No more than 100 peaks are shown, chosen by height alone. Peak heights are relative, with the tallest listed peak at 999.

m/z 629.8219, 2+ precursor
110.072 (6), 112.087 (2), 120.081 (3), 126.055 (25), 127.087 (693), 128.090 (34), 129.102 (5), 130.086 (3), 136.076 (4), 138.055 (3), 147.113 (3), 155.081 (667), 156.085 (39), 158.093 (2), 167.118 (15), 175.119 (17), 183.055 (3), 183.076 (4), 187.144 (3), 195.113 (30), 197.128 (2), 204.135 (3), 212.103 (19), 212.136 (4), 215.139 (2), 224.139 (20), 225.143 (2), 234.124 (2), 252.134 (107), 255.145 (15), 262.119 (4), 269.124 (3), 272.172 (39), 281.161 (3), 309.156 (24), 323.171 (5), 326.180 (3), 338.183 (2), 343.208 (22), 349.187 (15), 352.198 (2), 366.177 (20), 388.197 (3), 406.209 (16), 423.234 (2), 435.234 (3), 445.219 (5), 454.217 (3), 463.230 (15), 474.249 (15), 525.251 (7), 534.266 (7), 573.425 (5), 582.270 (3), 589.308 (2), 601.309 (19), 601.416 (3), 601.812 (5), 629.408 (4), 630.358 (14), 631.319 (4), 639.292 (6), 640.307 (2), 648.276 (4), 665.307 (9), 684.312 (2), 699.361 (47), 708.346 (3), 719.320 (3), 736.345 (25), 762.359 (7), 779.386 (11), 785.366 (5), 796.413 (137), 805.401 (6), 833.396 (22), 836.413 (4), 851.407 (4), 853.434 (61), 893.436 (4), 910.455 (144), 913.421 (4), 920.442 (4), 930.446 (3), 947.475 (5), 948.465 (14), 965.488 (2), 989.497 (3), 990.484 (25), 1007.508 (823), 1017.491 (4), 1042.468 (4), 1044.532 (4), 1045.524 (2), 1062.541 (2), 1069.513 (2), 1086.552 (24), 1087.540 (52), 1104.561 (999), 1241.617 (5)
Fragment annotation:
175.119 → y1
272.172 → y2
343.208 → y3
474.249 → y4
699.361 → y6
796.413 → y7
853.434 → y8
910.455 → y9
1007.508 → y10
1104.561 → y11
601.309 → y12^2
155.081 → b2
252.134 → b3
349.187 → b4
406.209 → b5
463.230 → b6
158.093 → y1-NH3
255.145 → y2-NH3
326.180 → y3-NH3
779.386 → y7-NH3
836.413 → y8-NH3
893.436 → y9-NH3
990.484 → y10-NH3
1087.540 → y11-NH3
234.124 → b3-H2O
388.197 → b5-H2O
445.219 → b6-H2O
127.087 → a2
224.139 → a3
435.234 → a6
167.118 → int PP-CO
195.113 → int PP
212.103 → int PGG
309.156 → int PPGG
323.171 → int PPQ
525.251 → int PPQMA
534.266 → int PGGPPQ
112.087 → Imm-R-NH3
128.090 → a2 13C
156.085 → b2 13C
225.143 → a3 13C
601.812 → y12^2 13C
Leading candidate: GPPPGGPPQMAPR [99%]
Modifications: none
Chemical formula: C55H87N17O15S
Monoisotopic mass: 1257.6288 Da
Mass error: +0.3 ppm
Matched intensity: 93%
Bonds covered: 11 of 12
Protein match: RNA-binding protein 4.1 isoform X1 (LOC118275408, A0A2H1V535)
Protein's organism: Spodoptera frugiperda
Neutral mass: 1257.629 Da
Order not shown by the fragments: P8-Q9

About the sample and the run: Species listed for the study: Spodoptera frugiperda and Trichoplusia ni. Conditions of this sample: strain: Sf21; material: cells; extract: tryptic peptides, high pH reversed-phase prefractionated; method: MaxQuant Andromeda peak list, HCD FTMS. enzyme=trypsin. Fragment peaks have been charge-reduced to 1+ wherever their charge could be determined.